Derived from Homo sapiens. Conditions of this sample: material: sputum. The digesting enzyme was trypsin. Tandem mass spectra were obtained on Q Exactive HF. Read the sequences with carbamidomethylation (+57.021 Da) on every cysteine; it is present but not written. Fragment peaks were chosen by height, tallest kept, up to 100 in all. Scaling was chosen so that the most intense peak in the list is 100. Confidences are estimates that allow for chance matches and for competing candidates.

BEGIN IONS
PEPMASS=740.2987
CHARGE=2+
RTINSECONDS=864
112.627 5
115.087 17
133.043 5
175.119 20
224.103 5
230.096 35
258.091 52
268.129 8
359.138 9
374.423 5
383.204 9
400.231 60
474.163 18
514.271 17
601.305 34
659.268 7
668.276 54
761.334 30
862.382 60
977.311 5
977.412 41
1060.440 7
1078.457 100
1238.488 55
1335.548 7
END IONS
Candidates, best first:
- GSPCTDTCSNPQR (very high)
Formula: C55H90N20O24S2 | Monoisotopic mass: 1478.5878 Da | Precursor error: -3.4 ppm | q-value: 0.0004 | Source protein: Mucin-5B (MUC5B, Q9HC84) | Residues: 339-351 | Measured neutral mass: 1478.583 Da | Cleavage: one end was not made by the enzyme
Fragment assignments:
  133.043 immonium C(cam)
  175.119 y1
  224.103 b3-18
  230.096 PC-28 internal
  258.091 PC internal
  359.138 PCT internal
  383.204 y3-17
  400.231 y3
  474.163 PCTD internal
  514.271 y4
  601.305 y5
  659.268 y11-18^2+
  668.276 y11^2+
  761.334 y6
  862.382 y7
  977.412 y8
  1060.440 y9-18
  1078.457 y9
  1238.488 y10
  1335.548 y11